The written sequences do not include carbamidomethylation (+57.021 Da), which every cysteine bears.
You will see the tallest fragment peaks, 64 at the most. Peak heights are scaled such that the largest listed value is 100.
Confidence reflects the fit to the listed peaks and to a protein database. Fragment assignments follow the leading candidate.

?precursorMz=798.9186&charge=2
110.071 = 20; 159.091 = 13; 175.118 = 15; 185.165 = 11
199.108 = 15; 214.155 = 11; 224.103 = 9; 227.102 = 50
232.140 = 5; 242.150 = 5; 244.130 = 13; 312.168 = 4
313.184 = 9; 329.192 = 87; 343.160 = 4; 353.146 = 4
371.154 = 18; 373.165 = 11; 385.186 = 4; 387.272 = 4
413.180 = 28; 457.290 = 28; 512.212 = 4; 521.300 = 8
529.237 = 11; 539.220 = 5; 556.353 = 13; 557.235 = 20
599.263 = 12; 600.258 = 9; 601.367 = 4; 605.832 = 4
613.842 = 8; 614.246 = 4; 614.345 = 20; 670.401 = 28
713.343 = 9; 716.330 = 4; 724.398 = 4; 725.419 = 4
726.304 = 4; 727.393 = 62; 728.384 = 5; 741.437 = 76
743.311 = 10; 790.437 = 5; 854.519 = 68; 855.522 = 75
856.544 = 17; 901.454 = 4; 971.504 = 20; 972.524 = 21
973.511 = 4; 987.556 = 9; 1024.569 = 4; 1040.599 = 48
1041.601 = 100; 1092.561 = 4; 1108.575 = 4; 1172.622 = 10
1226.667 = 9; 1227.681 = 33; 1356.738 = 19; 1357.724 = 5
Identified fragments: y(1) +R at 175.118, y(2) +G at 232.140, y(3) +P at 329.192, y(4) +K at 457.290, y(5) +V at 556.353, y(6) +N at 670.401, y(7) +A at 741.437, y(8) +I at 854.519, y(9) +W at 1040.599, y(10) +W at 1226.667, y(10)(2+) at 613.842, b(4) at 371.154, b(5) +W at 557.235, b(6) +W at 743.311, y(3)-NH3 at 312.168, y(7)-NH3 at 724.398, b(3)-H2O at 224.103, b(4)-H2O at 353.146, b(5)-H2O at 539.220, a(4) at 343.160, a(5) at 529.237, internal-PE-CO at 199.108, internal-PE at 227.102, internal-WW at 373.165, internal-PEW at 413.180, internal-PEWW at 599.263, Imm-W at 159.091
Rank 1: GSPEWWIANVKPGR (high)
Mods: none; Elemental formula: C74H109N21O19; Theoretical neutral mass: 1595.8209 Da; Error: +1.1 ppm; Explained intensity: 52%; Protein match: Large ribosomal subunit protein uL16 (rplP, A0A9R0U645); Measured neutral mass: 1595.823 Da; Order taken from the database: G1-E4

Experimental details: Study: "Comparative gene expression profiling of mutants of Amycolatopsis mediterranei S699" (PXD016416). organism=Amycolatopsis mediterranei S699. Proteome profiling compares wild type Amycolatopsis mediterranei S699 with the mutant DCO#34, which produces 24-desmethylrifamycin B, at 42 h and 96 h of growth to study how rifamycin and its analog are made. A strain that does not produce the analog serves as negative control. Experimental condition: material: cells. Proteolytic enzyme: trypsin. The mass spectrometer was Q Exactive.